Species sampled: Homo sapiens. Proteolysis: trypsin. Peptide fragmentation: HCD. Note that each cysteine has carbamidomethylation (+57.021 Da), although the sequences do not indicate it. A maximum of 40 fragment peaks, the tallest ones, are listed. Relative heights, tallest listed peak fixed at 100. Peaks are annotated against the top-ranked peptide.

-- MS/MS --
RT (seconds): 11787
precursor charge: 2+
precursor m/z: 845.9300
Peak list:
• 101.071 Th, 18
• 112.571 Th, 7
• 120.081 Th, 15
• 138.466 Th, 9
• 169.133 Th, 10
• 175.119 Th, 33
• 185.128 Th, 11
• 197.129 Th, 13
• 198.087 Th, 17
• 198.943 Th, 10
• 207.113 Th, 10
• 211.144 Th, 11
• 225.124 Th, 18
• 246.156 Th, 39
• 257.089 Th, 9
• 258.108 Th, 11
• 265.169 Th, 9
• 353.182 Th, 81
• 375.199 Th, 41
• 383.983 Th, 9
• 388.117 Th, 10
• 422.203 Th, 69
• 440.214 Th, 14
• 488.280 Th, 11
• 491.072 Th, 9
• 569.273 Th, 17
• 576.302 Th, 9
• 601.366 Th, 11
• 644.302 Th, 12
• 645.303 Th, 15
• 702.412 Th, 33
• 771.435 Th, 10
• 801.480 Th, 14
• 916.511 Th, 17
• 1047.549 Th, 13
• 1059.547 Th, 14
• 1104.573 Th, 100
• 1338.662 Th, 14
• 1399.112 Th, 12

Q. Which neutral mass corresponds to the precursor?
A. The expression (m/z − 1.00728) × 2 evaluates to 1689.845 Da.

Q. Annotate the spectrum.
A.
Imm-Q 101.071
Imm-F 120.081
y1 175.119
a2 197.129
b2-H2O 207.113
b2 225.124
y2 246.156
b3 353.182
y3 375.199
b4-H2O 422.203
b4 440.214
y4 488.280
b5-H2O 569.273
y5 601.366
b6 644.302
y6 702.412
y7 801.480
y8 916.511
y9 1047.549
y10 1104.573
y12 1338.662

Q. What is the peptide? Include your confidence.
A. (-17.03)-QLQSFGMDVTLLEAR, 99%

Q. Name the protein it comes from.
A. Lysine-specific histone demethylase 1A (KDM1A, O60341), residues 296 to 310.

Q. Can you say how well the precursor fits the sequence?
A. Theoretical m/z 845.9271; mass error +3.5 ppm.